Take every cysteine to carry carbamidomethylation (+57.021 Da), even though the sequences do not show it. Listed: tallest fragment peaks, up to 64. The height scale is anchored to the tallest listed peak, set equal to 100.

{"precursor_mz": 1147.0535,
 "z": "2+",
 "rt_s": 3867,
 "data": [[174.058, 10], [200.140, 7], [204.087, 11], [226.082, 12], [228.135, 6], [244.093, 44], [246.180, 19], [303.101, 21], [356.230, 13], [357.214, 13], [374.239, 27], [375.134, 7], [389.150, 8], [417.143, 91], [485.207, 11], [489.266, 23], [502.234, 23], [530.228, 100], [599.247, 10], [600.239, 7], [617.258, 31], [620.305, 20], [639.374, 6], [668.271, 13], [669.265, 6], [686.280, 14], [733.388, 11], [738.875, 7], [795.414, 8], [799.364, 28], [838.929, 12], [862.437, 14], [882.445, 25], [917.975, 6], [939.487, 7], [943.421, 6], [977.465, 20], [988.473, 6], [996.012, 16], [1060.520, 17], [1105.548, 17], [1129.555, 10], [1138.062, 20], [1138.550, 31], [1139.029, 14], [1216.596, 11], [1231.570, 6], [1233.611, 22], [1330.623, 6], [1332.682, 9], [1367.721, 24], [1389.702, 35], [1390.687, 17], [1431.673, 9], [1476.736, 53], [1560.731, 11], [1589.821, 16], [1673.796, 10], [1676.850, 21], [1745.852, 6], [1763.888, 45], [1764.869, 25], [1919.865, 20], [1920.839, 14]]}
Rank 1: [+42.0106]-MENISSLSGVQKDELMDQVK
Confidence: secure, 99%
Modified residues: acetylation on the N-terminus; Molecular formula: C95H161N25O36S2; Theoretical neutral mass: 2292.0977 Da; Intensity explained: 85%; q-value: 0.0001; From protein: Mitochondrial import inner membrane translocase subunit (PSYICH_LOCUS8731, A0A9P0CXS5); Species: Psylliodes chrysocephalus; Residues whose order the peaks leave open: V19-K20
Labelled peaks:
y2: 246.180
y3: 374.239
y4: 489.266
y5: 620.305
y6: 733.388
y7: 862.437
y8: 977.465
y9: 1105.548
y10: 1233.611
y11: 1332.682
y12: 1389.702
y13: 1476.736
y13++: 738.875
y14: 1589.821
y14++: 795.414
y15: 1676.850
y15++: 838.929
y16: 1763.888
y16++: 882.445
y18++: 996.012
y19++: 1060.520
b1: 174.058
b2: 303.101
b3: 417.143
b4: 530.228
b5: 617.258
b13: 1431.673
b14: 1560.731
b15: 1673.796
b17: 1919.865
y3-H2O: 356.230
y3-NH3: 357.214
y10-NH3: 1216.596
y16-H2O: 1745.852
b5-H2O: 599.247
b5-NH3: 600.239
b6-H2O: 686.280
b7-H2O: 799.364
b9-H2O: 943.421
a3: 389.150
a4: 502.234
precursor-H2O++: 1138.062
precursor-NH3++: 1138.550
internal NI-CO: 200.140
internal EN-H2O: 226.082
internal NI: 228.135
internal EN: 244.093
internal MDQ: 375.134

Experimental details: Sample source (organism): Psylliodes chrysocephalus. Experimental condition: material: whole body, adult females (pool of 4). The proteins had been digested by trypsin. Spectra were recorded on Q Exactive using HCD fragmentation.